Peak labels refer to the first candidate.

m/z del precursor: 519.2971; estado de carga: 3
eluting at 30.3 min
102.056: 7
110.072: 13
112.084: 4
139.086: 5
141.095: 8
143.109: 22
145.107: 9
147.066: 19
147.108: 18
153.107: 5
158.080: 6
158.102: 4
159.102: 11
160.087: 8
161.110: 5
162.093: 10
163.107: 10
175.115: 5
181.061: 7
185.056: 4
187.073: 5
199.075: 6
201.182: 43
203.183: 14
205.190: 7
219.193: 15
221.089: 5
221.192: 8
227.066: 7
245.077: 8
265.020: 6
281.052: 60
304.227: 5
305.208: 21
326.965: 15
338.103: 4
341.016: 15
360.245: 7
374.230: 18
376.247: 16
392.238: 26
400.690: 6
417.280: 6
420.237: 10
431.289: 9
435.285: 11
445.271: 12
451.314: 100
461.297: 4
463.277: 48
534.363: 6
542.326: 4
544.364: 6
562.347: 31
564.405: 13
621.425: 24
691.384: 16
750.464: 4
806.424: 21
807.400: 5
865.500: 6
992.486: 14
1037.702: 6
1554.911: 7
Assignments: 102.056 (immonium E) | 392.238 (b(1)) | 435.285 (a(2)) | 445.271 (b(2)-H2O) | 451.314 (y(1)) | 463.277 (b(2)) | 534.363 (a(3)) | 562.347 (b(3)) | 564.405 (y(2)) | 621.425 (y(3)) | 691.384 (b(4)) | 750.464 (y(4)) | 806.424 (b(5)) | 865.500 (y(5)) | 992.486 (b(7))
Candidates:
1. [iTRAQ8plex]-SAVEDEGLK[iTRAQ8plex]: firm, 99%
Mods: an iTRAQ 8-plex tag on the N-terminus and an iTRAQ 8-plex tag on K9
Molecular formula: C53[13C]14H114N16[15N]2O23
Precursor mass error: -1.3 ppm
Share of listed intensity explained: 39%
Bond coverage: 8 of 8
From protein: Heat shock 70 kDa protein 1A (HSPA1A, P0DMV8)
Location: 551-559
Measured neutral mass: 1554.869 Da

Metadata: Taxonomy: Homo sapiens. Experimental condition: strain: Calu-3; material: cells. Peptides were generated by digestion with trypsin. Acquired on TripleTOF 5600.